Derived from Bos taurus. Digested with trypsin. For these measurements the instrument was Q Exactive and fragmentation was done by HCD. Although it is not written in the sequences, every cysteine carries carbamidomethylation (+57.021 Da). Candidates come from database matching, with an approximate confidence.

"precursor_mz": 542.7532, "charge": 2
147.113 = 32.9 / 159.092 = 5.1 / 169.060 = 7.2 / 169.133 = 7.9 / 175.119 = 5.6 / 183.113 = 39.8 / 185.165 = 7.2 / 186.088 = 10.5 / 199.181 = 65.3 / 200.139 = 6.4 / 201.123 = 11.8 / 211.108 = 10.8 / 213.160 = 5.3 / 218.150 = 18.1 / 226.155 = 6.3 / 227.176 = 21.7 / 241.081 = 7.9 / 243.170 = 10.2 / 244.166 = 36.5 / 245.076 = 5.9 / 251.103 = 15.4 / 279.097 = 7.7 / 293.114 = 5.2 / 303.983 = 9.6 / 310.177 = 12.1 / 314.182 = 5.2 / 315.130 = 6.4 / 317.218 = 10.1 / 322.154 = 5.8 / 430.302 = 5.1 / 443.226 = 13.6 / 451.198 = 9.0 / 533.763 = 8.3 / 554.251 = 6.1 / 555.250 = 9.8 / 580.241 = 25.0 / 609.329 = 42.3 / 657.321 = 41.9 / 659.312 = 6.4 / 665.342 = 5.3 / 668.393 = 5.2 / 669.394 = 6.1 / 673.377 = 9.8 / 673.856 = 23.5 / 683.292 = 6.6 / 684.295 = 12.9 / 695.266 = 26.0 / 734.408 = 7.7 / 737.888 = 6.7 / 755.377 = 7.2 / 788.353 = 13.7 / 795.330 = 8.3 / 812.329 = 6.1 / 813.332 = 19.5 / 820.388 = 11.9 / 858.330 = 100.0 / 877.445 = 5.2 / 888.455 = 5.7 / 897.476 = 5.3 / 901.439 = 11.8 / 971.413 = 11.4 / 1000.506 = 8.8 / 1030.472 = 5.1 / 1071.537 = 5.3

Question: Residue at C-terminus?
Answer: K (lysine).

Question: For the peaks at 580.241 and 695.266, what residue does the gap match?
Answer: They sit 115.025 apart, and that matches aspartate (D) (residue mass 115.027).

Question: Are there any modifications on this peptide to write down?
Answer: None.

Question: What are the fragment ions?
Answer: 147.113 [y1] | 199.181 [a2] | 227.176 [b2] | 451.198 [y4] | 580.241 [y5] | 695.266 [y6] | 858.330 [y7] | 971.413 [y8]

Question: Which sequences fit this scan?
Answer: LLYDEGCSK
Confidence: confident, 99%
Next best: none

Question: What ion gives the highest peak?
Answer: At m/z 858.330: y7, corresponding to the last 7 residues (YDEGCSK), charge 1+.

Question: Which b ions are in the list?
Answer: b2.

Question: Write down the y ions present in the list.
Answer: y1, y4, y5, y6, y7 and y8.

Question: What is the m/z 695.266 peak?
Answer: m/z: 695.266 | Ion: y6 | Description: the last 6 residues (DEGCSK), charge 1+